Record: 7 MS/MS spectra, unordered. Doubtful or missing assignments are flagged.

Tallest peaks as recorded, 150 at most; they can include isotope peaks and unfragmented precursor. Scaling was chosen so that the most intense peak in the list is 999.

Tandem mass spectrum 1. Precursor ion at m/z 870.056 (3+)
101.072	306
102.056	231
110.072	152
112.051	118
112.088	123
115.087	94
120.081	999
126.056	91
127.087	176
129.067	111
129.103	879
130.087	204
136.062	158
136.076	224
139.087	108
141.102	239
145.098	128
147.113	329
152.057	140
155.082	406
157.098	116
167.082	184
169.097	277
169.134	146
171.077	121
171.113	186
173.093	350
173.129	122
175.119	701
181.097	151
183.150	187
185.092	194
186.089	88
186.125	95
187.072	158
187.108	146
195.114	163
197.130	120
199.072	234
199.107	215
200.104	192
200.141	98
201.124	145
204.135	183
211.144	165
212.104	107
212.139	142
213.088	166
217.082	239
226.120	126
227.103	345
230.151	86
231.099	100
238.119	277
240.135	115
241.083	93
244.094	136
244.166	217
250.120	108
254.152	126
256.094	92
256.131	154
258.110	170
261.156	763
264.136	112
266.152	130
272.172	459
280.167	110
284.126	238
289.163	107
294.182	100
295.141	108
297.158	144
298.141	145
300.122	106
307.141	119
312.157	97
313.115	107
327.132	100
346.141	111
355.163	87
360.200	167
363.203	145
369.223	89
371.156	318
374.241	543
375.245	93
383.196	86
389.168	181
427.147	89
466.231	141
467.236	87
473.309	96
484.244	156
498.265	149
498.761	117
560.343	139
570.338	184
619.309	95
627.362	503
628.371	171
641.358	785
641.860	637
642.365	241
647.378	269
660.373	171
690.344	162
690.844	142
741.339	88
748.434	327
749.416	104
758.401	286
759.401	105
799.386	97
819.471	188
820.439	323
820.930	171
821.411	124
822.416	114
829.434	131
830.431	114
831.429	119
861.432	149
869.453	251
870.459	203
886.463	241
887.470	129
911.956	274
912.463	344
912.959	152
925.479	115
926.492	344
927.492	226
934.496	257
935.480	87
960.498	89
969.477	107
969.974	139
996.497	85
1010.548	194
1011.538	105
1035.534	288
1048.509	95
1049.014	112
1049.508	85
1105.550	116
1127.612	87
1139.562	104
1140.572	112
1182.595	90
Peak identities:
mz,ion
147.113,y1
204.135,y2
261.156,y3
374.241,y4
473.309,y5
560.343,y6
647.378,y7
748.434,y8
819.471,y9
934.496,y10
1035.534,y11
1182.595,y12
173.093,b2
389.168,b4
129.103,y1-H2O
130.087,y1-NH3
186.125,y2-H2O
187.108,y2-NH3
969.477,y20-H3PO4++
155.082,b2-H2O
284.126,b3-H2O
371.156,b4-H2O
484.244,b5-H2O
741.339,b8-H2O
145.098,a2
258.110,internal AGE
102.056,imm(E)
120.081,imm(F)
375.245,y4 M+1
969.974,y20-H3PO4++ M+1
Proposed sequence: ATESIAGESVANS[Phospho]EFTDATSSVIGGK
Probability correct: 0.45
Other possibilities: ATESIAGES[Phospho]VANSEFTDATSSVIGGK, 0.40; another sequence or form, 0.15
The doubt is over which residue is modified.

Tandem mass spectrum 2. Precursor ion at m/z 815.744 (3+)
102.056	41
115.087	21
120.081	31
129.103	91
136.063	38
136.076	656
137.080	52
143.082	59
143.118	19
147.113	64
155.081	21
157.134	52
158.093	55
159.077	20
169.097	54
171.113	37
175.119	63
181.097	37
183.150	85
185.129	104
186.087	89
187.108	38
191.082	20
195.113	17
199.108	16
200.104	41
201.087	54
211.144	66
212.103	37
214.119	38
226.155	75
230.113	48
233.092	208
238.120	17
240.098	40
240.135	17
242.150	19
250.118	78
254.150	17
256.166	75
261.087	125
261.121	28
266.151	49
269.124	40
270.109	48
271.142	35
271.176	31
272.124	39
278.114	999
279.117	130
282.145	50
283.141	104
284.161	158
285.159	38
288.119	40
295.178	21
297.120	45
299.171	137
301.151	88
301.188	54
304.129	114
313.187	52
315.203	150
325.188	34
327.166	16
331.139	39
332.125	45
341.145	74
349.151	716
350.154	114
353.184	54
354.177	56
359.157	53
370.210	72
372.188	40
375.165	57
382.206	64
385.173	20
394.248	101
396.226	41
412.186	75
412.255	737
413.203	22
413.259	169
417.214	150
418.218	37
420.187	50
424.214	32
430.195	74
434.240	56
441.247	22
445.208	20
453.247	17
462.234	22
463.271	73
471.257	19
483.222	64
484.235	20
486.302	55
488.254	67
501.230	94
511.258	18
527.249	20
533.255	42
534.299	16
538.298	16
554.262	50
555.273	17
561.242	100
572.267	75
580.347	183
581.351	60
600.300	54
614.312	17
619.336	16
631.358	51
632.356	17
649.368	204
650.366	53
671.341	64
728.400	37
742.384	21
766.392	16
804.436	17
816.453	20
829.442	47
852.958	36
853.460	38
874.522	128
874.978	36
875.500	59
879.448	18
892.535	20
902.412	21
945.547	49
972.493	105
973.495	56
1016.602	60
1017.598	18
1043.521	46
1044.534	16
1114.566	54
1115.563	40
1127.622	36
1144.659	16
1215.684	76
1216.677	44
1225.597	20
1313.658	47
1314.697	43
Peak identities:
mz,ion
147.113,y1
315.203,y3
412.255,y4
242.150,y5++
580.347,y6
972.493,y9
1043.521,y10
1114.566,y11
1313.658,y13
742.384,y15++
278.114,b2
349.151,b3
462.234,b4
129.103,y1-H2O
394.248,y4-H2O
649.368,y7-H3PO4
325.188,y7-H3PO4++
874.522,y9-H3PO4
945.547,y10-H3PO4
1144.659,y12-H3PO4
1225.597,y12-NH3
1215.684,y13-H3PO4
261.087,b2-NH3
331.139,b3-H2O
332.125,b3-NH3
445.208,b4-NH3
250.118,a2
434.240,a4
115.087,internal AA-CO
143.082,internal AA
143.118,internal AV-CO
157.134,internal AL-CO
158.093,internal NA-CO
159.077,internal SA
169.097,internal AP
171.113,internal AV
185.129,internal AL
186.087,internal NA
195.113,internal PP
200.104,internal AQ
201.087,internal AE
212.103,internal SAA-H2O
214.119,internal AAA
226.155,internal PK
230.113,internal SAA
240.135,internal AAP
256.166,internal ALA
266.151,internal PAP
270.109,internal AES-H2O
271.142,internal AQA
272.124,internal AAE
288.119,internal AES
299.171,internal NAL
301.151,internal SAAA
313.187,internal AAAV
359.157,internal AAES
370.210,internal NALA
561.242,internal PKS[Phospho]PA
102.056,imm(E)
136.076,imm(Y)
137.080,imm(Y) M+1
279.117,b2 M+1
350.154,b3 M+1
413.259,y4 M+1
581.351,y6 M+1
650.366,y7-H3PO4 M+1
973.495,y9 M+1
1115.563,y11 M+1
1216.677,y13-H3PO4 M+1
Proposed sequence: YNALAAESAAAVAQAAPKS[Phospho]PAPPAK
Probability correct: 0.90
Other possibilities: none in contention
Formula: C105H170N29O36P; Calculated monoisotopic mass: 2444.2101 Da; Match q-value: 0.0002

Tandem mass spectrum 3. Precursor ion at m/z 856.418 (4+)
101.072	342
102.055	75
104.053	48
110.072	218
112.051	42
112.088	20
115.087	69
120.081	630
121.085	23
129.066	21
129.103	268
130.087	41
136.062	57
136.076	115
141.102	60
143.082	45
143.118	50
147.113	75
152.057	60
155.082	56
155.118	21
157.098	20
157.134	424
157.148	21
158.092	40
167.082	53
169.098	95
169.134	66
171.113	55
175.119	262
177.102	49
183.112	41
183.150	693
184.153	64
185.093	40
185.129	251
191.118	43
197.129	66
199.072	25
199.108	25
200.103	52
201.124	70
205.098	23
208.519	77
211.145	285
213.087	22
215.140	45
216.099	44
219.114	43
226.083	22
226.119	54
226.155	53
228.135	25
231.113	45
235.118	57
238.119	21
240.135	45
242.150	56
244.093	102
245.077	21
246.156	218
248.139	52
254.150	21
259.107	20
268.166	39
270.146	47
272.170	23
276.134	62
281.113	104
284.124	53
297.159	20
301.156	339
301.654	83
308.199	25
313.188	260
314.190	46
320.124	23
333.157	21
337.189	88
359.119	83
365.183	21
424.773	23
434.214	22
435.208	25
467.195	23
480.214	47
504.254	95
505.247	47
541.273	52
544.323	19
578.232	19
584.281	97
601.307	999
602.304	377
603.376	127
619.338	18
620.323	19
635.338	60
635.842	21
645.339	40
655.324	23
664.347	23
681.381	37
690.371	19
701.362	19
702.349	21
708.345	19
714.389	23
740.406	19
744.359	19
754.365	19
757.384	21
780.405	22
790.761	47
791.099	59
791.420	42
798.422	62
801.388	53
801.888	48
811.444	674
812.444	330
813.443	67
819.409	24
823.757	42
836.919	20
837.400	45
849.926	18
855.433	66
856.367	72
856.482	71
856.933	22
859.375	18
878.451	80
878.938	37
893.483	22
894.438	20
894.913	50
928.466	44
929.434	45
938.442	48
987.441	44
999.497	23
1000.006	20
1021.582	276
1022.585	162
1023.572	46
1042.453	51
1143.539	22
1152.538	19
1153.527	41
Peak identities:
mz,ion
175.119,y1
246.156,y2
504.254,y5
601.307,y6
301.156,y6++
714.389,y7
811.444,y8
1021.582,y10
185.129,b2
313.188,b3
664.347,b6
158.092,y1-NH3
584.281,y6-NH3
157.134,a2
115.087,internal AA-CO
129.066,internal AG
141.102,internal PA-CO
143.082,internal AA
155.082,internal PG
169.098,internal PA
169.134,internal VP-CO
171.113,internal TP-CO
177.102,internal FG-CO
183.150,internal PI-CO
197.129,internal VP
199.108,internal TP
200.103,internal AAG
205.098,internal FG
211.145,internal PI
215.140,internal IT
216.099,internal AGS
235.118,internal PH
242.150,internal IQ
245.077,internal DE
248.139,internal QF-CO
268.166,internal IPG
276.134,internal QF
308.199,internal PIP
320.124,internal GFD
333.157,internal QFG
434.214,internal PHAAG
467.195,internal FGFD
101.072,imm(Q)
102.055,imm(E)
110.072,imm(H)
112.088,imm(R-NH3)
120.081,imm(F)
121.085,imm(F) M+1
184.153,internal PI-CO M+1
314.190,b3 M+1
812.444,y8 M+1
813.443,y8 M+2
1022.585,y10 M+1
Proposed sequence: AIQFGFDES[Phospho]PAITHSTPHAAGSVPIPIPGSNAR
Probability correct: 0.40
Other possibilities: AIQFGFDESPAITHST[Phospho]PHAAGSVPIPIPGSNAR, 0.20; AIQFGFDESPAITHSTPHAAGS[Phospho]VPIPIPGSNAR, 0.15; AIQFGFDESPAITHS[Phospho]TPHAAGSVPIPIPGSNAR, 0.05; another sequence or form, 0.20
The doubt is over which residue is modified.

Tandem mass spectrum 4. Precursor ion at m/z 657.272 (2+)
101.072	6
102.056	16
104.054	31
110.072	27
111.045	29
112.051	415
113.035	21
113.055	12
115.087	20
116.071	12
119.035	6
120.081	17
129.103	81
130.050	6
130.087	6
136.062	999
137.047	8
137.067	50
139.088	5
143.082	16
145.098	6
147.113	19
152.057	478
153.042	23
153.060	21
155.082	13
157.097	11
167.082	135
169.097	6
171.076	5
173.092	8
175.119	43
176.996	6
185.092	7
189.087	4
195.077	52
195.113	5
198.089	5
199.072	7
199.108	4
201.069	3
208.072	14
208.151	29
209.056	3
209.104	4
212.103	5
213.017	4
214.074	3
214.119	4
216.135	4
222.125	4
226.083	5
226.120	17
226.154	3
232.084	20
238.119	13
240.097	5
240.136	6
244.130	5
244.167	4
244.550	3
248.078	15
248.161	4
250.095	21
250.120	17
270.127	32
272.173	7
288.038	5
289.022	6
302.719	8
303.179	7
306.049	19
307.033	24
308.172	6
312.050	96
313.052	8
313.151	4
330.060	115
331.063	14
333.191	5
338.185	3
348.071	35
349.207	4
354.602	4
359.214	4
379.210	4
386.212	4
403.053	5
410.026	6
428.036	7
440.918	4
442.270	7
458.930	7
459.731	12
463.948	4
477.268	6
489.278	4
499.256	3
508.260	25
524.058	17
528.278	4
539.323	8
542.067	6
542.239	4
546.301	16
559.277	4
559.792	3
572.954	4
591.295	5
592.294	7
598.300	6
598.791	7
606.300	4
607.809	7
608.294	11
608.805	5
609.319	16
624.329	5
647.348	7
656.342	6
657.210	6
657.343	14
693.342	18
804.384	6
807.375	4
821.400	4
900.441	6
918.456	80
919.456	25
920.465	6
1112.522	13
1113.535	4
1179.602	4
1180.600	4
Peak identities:
mz,ion
147.113,y1
248.161,y2
349.207,y3
477.268,y4
693.342,y6
821.400,y7
918.456,y8
459.731,y8++
508.260,y9++
129.103,y1-H2O
130.087,y1-NH3
900.441,y8-H2O
499.256,y9-H2O++
201.069,b2-H3PO4
608.294,precursor-H3PO4++
101.072,imm(Q)
102.056,imm(E)
104.054,imm(M)
919.456,y8 M+1
920.465,y8 M+2
Proposed sequence: MS[Phospho]PPQSEQTTK
Probability correct: 0.90
Other possibilities: none in contention
Formula: C50H85N14O23PS; Calculated monoisotopic mass: 1312.5370 Da; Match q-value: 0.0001

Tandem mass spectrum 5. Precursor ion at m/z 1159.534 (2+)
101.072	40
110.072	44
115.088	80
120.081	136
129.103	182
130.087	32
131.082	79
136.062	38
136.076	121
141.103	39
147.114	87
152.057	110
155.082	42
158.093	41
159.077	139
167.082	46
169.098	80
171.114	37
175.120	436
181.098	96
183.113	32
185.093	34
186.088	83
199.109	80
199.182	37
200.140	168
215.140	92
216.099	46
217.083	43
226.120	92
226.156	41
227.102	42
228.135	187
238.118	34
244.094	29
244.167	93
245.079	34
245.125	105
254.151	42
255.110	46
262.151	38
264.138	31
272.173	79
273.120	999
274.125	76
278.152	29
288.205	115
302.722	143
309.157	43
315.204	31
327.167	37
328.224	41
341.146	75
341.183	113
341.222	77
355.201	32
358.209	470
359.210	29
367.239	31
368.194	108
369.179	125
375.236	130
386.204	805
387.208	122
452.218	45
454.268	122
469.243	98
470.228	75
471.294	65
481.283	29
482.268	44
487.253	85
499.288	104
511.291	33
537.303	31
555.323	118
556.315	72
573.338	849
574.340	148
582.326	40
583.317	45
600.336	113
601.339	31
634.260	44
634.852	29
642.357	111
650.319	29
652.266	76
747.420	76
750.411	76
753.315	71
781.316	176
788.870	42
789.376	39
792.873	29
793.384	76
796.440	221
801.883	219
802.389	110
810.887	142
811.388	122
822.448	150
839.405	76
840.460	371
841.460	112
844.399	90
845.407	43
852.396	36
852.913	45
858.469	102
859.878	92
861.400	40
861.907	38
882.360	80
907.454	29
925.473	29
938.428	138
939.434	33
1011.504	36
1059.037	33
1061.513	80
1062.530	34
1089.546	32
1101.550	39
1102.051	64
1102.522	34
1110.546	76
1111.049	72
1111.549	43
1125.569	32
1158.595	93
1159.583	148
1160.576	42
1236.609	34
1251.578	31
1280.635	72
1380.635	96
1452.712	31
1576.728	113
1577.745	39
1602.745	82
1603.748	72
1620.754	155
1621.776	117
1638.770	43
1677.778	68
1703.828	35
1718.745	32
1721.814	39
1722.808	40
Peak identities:
mz,ion
175.120,y1
288.205,y2
375.236,y3
573.338,y5
938.428,y8
1718.745,y15
859.878,y15++
159.077,b2
273.120,b3
386.204,b4
499.288,b5
600.336,b6
1380.635,b13
158.093,y1-NH3
358.209,y3-NH3
555.323,y5-H2O
556.315,y5-NH3
642.357,y6-H3PO4
840.460,y8-H3PO4
1280.635,y12-H3PO4
1620.754,y15-H3PO4
810.887,y15-H3PO4++
1721.814,y16-H3PO4
861.400,y16-H3PO4++
255.110,b3-H2O
368.194,b4-H2O
369.179,b4-NH3
481.283,b5-H2O
482.268,b5-NH3
582.326,b6-H2O
583.317,b6-NH3
131.082,a2
245.125,a3
471.294,a5
1110.546,precursor-H3PO4++
171.114,internal TP-CO
181.098,internal TP-H2O
186.088,internal AN
199.109,internal TP
200.140,internal NL-CO
215.140,internal IT
216.099,internal QD-CO
226.120,internal PQ
227.102,internal EP
228.135,internal NL
244.094,internal QD
309.157,internal TPQ-H2O
327.167,internal TPQ
328.224,internal LIT
341.146,internal PQD
341.222,internal NLI
652.266,internal PQDSSH
101.072,imm(Q)
110.072,imm(H)
274.125,b3 M+1
359.210,y3-NH3 M+1
387.208,b4 M+1
574.340,y5 M+1
601.339,b6 M+1
811.388,y15-H3PO4++ M+1
841.460,y8-H3PO4 M+1
861.907,y16-H3PO4++ M+1
939.434,y8 M+1
1111.049,precursor-H3PO4++ M+1
1111.549,precursor-H3PO4++ M+2
1722.808,y16-H3PO4 M+1
Proposed sequence: SANLITPQDSSHEPTS[Phospho]PTSLR
Probability correct: 0.98
Other possibilities: none in contention
Formula: C93H153N28O39P; Calculated monoisotopic mass: 2317.0587 Da

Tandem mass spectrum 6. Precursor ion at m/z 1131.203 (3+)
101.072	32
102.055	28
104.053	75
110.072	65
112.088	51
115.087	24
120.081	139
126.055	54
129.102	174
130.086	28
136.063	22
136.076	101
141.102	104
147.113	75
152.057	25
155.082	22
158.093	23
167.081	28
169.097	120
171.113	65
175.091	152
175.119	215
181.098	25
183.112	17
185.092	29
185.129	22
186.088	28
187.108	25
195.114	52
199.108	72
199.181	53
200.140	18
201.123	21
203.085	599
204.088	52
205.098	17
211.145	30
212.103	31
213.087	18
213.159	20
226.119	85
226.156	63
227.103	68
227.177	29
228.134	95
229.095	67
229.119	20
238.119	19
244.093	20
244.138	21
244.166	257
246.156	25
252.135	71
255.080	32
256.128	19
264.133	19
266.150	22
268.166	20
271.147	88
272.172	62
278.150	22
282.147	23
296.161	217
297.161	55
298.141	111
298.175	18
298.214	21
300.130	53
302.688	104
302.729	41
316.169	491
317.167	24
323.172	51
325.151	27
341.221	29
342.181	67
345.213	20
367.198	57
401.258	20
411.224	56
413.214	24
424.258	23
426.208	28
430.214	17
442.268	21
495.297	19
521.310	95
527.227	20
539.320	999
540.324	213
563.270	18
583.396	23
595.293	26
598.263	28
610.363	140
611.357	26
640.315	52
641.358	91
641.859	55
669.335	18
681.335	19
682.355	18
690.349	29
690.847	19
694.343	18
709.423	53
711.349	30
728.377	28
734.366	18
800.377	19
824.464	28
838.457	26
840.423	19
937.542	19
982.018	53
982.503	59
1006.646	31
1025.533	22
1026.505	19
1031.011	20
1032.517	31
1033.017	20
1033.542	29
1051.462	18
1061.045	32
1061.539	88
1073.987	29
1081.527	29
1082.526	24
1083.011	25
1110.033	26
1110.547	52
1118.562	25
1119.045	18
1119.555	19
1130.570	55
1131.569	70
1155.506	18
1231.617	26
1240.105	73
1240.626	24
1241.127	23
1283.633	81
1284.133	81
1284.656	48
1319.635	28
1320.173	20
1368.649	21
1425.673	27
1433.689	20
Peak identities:
mz,ion
147.113,y1
244.166,y2
345.213,y3
442.268,y4
539.320,y5
709.423,y7
937.542,y9
1110.033,y21++
203.085,b2
316.169,b3
728.377,b7
129.102,y1-H2O
130.086,y1-NH3
226.156,y2-H2O
424.258,y4-H2O
521.310,y5-H2O
411.224,y8-NH3++
982.018,y19-H3PO4++
1025.533,y20-H3PO4++
1061.045,y21-H3PO4++
1118.562,y22-H3PO4++
1283.633,y26-H3PO4++
640.315,b6-NH3
711.349,b7-NH3
175.091,a2
141.102,internal AP-CO
158.093,internal NA-CO
167.081,internal SP-H2O
169.097,internal AP
171.113,internal VA
181.098,internal PT-H2O
185.092,internal SP
185.129,internal AI
186.088,internal NA
187.108,internal SV
195.114,internal PP
199.108,internal PT
199.181,internal IL-CO
200.140,internal LN-CO
201.123,internal EV-CO
227.177,internal IL
228.134,internal LN
229.095,internal NN
229.119,internal EV
238.119,internal ASP-H2O
256.128,internal ASP
266.150,internal APP
268.166,internal VAP
278.150,internal PPT-H2O
296.161,internal PPT
298.214,internal AIL
300.130,internal NNA
341.221,internal ILN
367.198,internal APPT
413.214,internal LNNA
102.055,imm(E)
104.053,imm(M)
112.088,imm(R-NH3)
204.088,b2 M+1
297.161,internal PPT M+1
540.324,y5 M+1
1284.133,y26-H3PO4++ M+1
Proposed sequence: MAILNNASGSVDASPSVSRAS[Phospho]TEEVEVAPPTPK
Probability correct: 0.25
Other possibilities: MAILNNASGSVDASPSVSRAST[Phospho]EEVEVAPPTPK, 0.25; MAILNNASGSVDASPSVS[Phospho]RASTEEVEVAPPTPK, 0.15; MAILNNASGSVDASPS[Phospho]VSRASTEEVEVAPPTPK, 0.15; another sequence or form, 0.20
The doubt is over which residue is modified.

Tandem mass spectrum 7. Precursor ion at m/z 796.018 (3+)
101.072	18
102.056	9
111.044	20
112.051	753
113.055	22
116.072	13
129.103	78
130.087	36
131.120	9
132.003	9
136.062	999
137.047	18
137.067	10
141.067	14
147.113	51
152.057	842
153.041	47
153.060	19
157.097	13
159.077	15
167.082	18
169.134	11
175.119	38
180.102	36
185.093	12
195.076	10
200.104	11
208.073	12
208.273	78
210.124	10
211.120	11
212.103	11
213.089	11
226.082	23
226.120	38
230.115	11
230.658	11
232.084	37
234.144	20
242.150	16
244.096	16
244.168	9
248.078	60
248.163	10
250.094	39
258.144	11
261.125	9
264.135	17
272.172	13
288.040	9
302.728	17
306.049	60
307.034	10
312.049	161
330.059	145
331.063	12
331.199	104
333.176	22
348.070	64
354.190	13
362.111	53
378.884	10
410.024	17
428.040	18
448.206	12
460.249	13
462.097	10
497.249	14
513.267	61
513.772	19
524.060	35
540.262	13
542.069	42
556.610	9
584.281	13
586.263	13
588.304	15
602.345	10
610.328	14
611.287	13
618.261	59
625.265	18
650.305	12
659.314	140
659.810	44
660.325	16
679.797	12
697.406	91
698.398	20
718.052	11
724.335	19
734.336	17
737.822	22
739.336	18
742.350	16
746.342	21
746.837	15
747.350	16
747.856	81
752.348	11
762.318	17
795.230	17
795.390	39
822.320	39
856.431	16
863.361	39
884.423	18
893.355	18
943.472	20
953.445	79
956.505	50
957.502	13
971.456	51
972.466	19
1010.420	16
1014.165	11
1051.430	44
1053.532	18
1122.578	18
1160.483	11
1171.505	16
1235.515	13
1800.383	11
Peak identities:
mz,ion
147.113,y1
234.144,y2
331.199,y3
460.249,y4
588.304,y5
956.505,y9
659.314,y12++
129.103,y1-H2O
130.087,y1-NH3
157.097,y3-H2O++
513.267,y10-H3PO4++
1122.578,y11-H3PO4
610.328,y12-H3PO4++
650.305,y12-H2O++
211.120,b2-NH3
497.249,b5-H3PO4
584.281,b6-H3PO4
742.350,b8-H3PO4
822.320,b8-H2O
893.355,b9-H2O
884.423,b10-H3PO4
971.456,b11-H3PO4
1051.430,b11-H2O
101.072,imm(Q)
102.056,imm(E)
513.772,y10-H3PO4++ M+1
659.810,y12++ M+1
957.502,y9 M+1
972.466,b11-H3PO4 M+1
Proposed sequence: ARAES[Phospho]SASAASPPS[Phospho]PTVAQEPSK
Probability correct: 0.40
Other possibilities: ARAESS[Phospho]ASAASPPS[Phospho]PTVAQEPSK, 0.40; ARAESSAS[Phospho]AASPPS[Phospho]PTVAQEPSK, 0.05; another sequence or form, 0.15
The doubt is over which residue is modified.

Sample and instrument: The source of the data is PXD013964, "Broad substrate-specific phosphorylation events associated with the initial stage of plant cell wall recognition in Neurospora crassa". In terms of species, the sample is from Neurospora crassa. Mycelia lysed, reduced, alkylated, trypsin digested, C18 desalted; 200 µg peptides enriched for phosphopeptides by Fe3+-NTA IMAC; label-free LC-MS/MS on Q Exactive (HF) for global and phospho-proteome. Proteins were cut into peptides with trypsin.